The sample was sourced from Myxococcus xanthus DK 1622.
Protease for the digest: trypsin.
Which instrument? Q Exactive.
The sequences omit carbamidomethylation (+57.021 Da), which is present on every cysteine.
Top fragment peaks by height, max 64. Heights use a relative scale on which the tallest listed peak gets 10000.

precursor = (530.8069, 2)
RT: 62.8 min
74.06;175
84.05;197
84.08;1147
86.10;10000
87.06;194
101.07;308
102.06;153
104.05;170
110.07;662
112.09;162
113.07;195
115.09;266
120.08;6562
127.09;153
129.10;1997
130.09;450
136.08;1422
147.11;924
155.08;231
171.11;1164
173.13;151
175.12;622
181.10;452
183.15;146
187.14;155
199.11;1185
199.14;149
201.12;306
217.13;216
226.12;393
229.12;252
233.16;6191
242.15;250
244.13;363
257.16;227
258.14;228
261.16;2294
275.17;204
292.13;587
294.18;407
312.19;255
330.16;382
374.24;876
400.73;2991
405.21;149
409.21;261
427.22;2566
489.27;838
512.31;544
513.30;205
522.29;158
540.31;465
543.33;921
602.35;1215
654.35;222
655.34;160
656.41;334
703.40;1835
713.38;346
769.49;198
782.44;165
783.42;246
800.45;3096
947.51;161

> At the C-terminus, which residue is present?
Lysine, i.e. K.

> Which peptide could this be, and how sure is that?
IFPTLDINK (99%)

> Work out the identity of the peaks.
imm. L/I 86.10; imm. F 120.08; a2 233.16; b7 800.45; y7(2+) 400.73; int. PTLD 427.22; b2 261.16; y1-H2O 129.10; y6 703.40; y5 602.35; int. PT 199.11; int. PT-CO 171.11; imm. K-NH3 84.08; y1 147.11; y3 374.24; y4 489.27; int. PT-H2O 181.10; y1-NH3 130.09; int. PTL-H2O 294.18; int. TLD 330.16; y2-NH3 244.13; int. LD-CO 201.12; int. PTL 312.19; int. LD 229.12; y7-NH3 783.42; int. PTLDIN 654.35; imm. N 87.06; imm. T 74.06; b7-H2O 782.44; y8 947.51; precursor-NH3(2+) 522.29

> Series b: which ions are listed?
b2 and b7.

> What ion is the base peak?
m/z 86.10 is labelled imm. L/I, which refers to the immonium ion of leucine or isoleucine.

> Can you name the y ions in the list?
y1, y3, y4, y5, y6, y7 and y8.